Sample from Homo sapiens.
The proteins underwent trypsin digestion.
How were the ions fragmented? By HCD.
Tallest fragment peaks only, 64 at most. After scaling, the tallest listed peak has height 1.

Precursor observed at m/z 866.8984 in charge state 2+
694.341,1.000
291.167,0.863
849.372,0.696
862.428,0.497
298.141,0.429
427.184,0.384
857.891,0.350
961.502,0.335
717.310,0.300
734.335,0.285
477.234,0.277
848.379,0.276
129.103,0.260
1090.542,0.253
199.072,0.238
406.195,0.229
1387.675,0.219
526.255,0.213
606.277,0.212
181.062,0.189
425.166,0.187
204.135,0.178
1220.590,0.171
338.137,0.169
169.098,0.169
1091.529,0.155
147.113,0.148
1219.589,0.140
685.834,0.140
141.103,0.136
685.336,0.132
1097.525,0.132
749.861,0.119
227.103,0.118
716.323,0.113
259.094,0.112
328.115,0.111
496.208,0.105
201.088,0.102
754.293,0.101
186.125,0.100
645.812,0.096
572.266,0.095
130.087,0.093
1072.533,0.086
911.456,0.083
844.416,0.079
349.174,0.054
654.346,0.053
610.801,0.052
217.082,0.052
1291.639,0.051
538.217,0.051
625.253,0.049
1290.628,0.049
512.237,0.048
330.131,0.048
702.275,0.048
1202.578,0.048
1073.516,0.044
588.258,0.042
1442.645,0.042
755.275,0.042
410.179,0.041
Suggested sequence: ESEPAEEVKQEADSGK (confidence 99%)
PTMs: none | Precursor mass error: +1.4 ppm | Matched intensity: 81% | Organism: Homo sapiens | Neutral mass: 1731.782 Da
Ion assignments: 147.11 (y1) | 204.14 (y2) | 291.17 (y3) | 406.20 (y4) | 477.23 (y5) | 606.28 (y6) | 734.34 (y7) | 862.43 (y8) | 961.50 (y9) | 1090.54 (y10) | 1219.59 (y11) | 1290.63 (y12) | 645.81 (y12(2+)) | 1387.68 (y13) | 694.34 (y13(2+)) | 217.08 (b2) | 1442.65 (b13) | 129.10 (y1-H2O) | 130.09 (y1-NH3) | 186.13 (y2-H2O) | 588.26 (y6-H2O) | 716.32 (y7-H2O) | 717.31 (y7-NH3) | 844.42 (y8-H2O) | 1072.53 (y10-H2O) | 1073.52 (y10-NH3) | 685.34 (y13-H2O(2+)) | 685.83 (y13-NH3(2+)) | 749.86 (y14-H2O(2+)) | 199.07 (b2-H2O) | 328.12 (b3-H2O) | 425.17 (b4-H2O) | 496.21 (b5-H2O) | 625.25 (b6-H2O) | 754.29 (b7-H2O) | 857.89 (prec-H2O(2+)) | 141.10 (int(PA-CO)) | 169.10 (int(PA)) | 201.09 (int(AE)) | 227.10 (int(EP)) | 259.09 (int(EE)) | 298.14 (int(EPA)) | 330.13 (int(AEE)) | 427.18 (int(EPAE)) | 526.26 (int(PAEEV)) | 654.35 (int(PAEEVK)) | 1220.59 (y11+i) | 1291.64 (y12+i)